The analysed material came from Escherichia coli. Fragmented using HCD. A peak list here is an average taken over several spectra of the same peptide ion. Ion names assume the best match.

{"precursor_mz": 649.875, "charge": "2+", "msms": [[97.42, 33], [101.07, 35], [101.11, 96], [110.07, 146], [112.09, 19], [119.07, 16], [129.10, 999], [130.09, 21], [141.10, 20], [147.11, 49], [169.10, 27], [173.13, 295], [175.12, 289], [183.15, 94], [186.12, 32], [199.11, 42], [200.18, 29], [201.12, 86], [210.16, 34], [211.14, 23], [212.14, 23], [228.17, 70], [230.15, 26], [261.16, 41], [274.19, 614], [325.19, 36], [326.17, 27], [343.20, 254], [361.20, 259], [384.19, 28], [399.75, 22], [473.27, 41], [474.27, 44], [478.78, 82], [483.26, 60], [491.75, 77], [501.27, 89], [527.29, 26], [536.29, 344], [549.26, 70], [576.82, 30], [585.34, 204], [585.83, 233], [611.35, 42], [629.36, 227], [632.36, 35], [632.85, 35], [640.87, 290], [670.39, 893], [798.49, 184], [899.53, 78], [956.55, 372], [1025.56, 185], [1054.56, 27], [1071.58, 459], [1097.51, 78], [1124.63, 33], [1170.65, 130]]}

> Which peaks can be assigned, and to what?
175.12  y1
274.19  y2
474.27  y4
670.39  y6
798.49  y7
399.75  y7++
899.53  y8
956.55  y9
478.78  y9++
1071.58  y10
536.29  y10++
1170.65  y11
585.83  y11++
228.17  b2
343.20  b3
501.27  b5
629.36  b6
1025.56  b10
1124.63  b11
1054.56  y10-NH3
527.29  y10-H2O++
576.82  y11-H2O++
210.16  b2-H2O
211.14  b2-NH3
325.19  b3-H2O
326.17  b3-NH3
483.26  b5-H2O
611.35  b6-H2O
101.11  a1
200.18  a2
473.27  a5
640.87  precursor-H2O++
212.14  internal TK-H2O
230.15  internal TK
112.09  immonium R-NH3

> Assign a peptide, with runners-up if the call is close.
1. KVDGTKPVAEVR (prob. 99%)

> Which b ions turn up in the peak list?
b2, b3, b5, b6, b10 and b11.

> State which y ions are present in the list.
y1, y2, y4, y6, y7, y8, y9, y10 and y11.